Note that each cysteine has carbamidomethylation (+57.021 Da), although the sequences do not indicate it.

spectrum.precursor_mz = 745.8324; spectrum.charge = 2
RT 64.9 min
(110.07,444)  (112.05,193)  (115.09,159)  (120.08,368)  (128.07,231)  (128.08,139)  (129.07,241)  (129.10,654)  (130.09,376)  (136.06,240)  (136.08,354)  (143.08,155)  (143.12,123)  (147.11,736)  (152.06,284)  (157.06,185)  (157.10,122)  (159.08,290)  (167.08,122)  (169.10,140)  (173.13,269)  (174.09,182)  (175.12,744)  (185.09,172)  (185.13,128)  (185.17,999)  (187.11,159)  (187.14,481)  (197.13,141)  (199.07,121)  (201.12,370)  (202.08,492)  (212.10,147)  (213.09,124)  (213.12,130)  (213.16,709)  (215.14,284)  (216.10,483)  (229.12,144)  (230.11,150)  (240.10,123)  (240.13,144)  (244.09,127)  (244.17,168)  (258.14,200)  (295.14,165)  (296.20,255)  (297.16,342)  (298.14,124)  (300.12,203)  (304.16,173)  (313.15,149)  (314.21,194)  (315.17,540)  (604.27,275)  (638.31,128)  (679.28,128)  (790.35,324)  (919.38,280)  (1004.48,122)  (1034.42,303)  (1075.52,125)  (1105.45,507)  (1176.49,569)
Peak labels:
175.12 → y1 +R
304.16 → y2 +E
604.27 → y5 +GNE
790.35 → y6 +W
919.38 → y7 +E
1034.42 → y8 +N[Deamidated]
1105.45 → y9 +A
1176.49 → y10 +A
202.08 → b2 +NS
315.17 → b3 +L
297.16 → b3-H2O
298.14 → b3-NH3
174.09 → a2
Best candidate: NSLAAN[Deamidated]EWGNEER - near certain
Chemical formula: C61H91N19O25
Bonds covered: 9 of 12
Source protein: 32 kDa beta-galactoside-binding lectin (lec-1, P36573)
Location: 206-218
Organism: Caenorhabditis elegans
Observed mass: 1489.650 Da
Order taken from the database: N1-S2, G9-E11

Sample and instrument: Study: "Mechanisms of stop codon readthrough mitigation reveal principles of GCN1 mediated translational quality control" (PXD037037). The study covers Caenorhabditis elegans and Homo sapiens. Enzymatic digestion was performed using trypsin. Instrument: Q Exactive HF; fragmentation: HCD.